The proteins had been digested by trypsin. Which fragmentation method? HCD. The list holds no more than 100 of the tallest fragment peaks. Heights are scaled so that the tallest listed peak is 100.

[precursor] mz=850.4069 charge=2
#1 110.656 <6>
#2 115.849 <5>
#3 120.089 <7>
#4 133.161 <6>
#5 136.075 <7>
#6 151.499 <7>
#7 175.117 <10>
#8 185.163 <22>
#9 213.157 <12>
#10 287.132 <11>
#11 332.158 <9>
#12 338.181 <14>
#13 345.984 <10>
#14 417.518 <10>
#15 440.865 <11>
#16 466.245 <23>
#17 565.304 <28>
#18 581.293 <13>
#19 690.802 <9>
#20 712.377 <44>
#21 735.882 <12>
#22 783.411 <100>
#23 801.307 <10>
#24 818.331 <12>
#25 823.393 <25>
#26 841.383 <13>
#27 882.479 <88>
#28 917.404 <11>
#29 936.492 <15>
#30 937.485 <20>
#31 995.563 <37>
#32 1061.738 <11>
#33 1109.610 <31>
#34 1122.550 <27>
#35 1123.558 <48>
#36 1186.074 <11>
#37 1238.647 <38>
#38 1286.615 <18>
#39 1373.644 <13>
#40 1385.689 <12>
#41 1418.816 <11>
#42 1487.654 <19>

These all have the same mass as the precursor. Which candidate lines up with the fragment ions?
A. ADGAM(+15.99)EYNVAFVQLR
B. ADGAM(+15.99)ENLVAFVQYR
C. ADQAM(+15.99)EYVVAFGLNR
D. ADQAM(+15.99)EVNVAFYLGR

It is B, ADGAM(+15.99)ENLVAFVQYR.

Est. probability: 99%
Marked peaks: immonium Y (136.075) | y_1 (175.117) | int(LV-CO) (185.163) | int(LV) (213.157) | y_2 (338.181) | y_3 (466.245) | y_4 (565.304) | y_5 (712.377) | y_6 (783.411) | b_8-NH3 (801.307) | b_8 (818.331) | y_7 (882.479) | b_9 (917.404) | y_8 (995.563) | y_9 (1109.610) | y_10 (1238.647) | y_11 (1385.689)